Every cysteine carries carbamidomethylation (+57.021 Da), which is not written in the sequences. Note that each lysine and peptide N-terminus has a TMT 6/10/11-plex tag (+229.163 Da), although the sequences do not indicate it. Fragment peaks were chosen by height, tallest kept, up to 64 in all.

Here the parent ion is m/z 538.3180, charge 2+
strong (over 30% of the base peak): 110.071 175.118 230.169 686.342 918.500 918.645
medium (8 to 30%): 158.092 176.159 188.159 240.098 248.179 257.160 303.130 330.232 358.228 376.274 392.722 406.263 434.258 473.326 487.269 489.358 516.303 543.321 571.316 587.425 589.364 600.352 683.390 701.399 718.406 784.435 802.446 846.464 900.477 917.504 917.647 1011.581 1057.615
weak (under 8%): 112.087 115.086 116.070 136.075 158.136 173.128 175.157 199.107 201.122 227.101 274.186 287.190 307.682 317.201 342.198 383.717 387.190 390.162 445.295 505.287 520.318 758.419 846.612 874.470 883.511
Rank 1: QEITTVR (high, 99%)
Mods: only the fixed ones; Precursor mass error: -2.0 ppm; Matched intensity: 35%; Bonds covered: 6 of 6; Taxon: Nematostella vectensis
Peak labels: 112.087 -> Imm-R-NH3, 158.092 -> y1-NH3, 175.118 -> y1, 230.169 -> whole tag, 257.160 -> y2-NH3, 274.186 -> y2, 330.232 -> a1, 358.228 -> b1, 487.269 -> b2, 589.364 -> y5, 600.352 -> b3, 683.390 -> b4-H2O, 701.399 -> b4, 718.406 -> y6, 784.435 -> b5-H2O, 802.446 -> b5, 883.511 -> b6-H2O

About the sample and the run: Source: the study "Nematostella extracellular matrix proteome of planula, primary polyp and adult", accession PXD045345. Taxonomy: Nematostella vectensis. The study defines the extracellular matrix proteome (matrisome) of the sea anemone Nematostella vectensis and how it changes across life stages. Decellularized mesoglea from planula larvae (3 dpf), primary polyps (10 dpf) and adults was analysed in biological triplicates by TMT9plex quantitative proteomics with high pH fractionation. Experimental condition: material: decellularized mesoglea (extracellular matrix). Proteolysis was carried out with trypsin. Instrument for these spectra: Q Exactive.